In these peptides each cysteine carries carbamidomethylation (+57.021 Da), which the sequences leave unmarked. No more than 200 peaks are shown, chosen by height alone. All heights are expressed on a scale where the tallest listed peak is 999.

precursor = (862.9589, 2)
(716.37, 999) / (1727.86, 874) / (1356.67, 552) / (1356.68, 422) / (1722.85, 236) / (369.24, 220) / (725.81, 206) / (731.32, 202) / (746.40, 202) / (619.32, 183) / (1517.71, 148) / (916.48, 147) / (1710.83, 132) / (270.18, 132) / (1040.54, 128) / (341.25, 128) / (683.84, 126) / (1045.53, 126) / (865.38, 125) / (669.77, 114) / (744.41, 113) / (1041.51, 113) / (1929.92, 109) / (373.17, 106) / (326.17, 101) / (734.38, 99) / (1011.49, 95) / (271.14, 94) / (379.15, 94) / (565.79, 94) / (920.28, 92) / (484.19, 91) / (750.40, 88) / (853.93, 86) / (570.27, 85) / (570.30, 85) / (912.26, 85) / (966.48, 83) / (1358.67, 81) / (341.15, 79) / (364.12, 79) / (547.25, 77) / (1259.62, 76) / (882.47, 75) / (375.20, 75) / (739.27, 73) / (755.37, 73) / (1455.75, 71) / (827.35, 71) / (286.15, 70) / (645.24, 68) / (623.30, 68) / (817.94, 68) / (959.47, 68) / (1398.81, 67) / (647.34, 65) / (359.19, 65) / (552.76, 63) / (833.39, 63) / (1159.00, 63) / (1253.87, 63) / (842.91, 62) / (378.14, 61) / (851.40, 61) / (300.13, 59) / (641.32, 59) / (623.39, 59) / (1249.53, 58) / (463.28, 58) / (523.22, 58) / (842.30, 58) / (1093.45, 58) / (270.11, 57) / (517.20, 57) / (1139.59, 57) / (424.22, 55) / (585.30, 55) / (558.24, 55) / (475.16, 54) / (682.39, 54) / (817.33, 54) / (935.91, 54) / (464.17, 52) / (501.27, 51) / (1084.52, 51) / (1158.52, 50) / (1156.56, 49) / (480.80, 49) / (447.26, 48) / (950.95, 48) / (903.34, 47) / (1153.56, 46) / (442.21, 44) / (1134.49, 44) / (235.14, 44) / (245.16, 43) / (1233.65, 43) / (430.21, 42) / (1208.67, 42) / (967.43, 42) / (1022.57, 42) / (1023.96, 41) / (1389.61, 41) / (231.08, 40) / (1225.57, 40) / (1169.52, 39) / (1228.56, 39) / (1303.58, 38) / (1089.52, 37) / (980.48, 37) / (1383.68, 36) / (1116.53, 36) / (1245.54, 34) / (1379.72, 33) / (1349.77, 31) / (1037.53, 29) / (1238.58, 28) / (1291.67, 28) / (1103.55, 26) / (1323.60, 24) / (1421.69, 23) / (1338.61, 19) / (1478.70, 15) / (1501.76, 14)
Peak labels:
619.32,y5
716.37,y6 +P
916.48,y8 +SL
1045.53,y9 +E
1259.62,y11 +DV
1356.68,y12 +P
1455.75,y13 +V
270.18,b3 +AVV
1379.72,b13
442.21,internal PSWA
570.27,internal PSWAQ
Best match: AVVVPDVESLPSWAQK (confidence 90%)
Modifications: none
Elemental formula: C79H125N19O24
Calculated mass: 1723.9145 Da
Mass error: -6.5 ppm
Share of listed intensity explained: 20%
Cleavage: one end was not made by the enzyme

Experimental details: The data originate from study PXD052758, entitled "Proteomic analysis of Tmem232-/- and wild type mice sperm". The material is from Mus musculus. The sample: material: sperm from caudal epididymis; time: 8 weeks old; multiplexed genotypes: Tmem232 knockout and wild type. The digesting enzyme was trypsin. Instrument for these spectra: timsTOF Pro. Note that fragments of known charge are reported as if singly charged.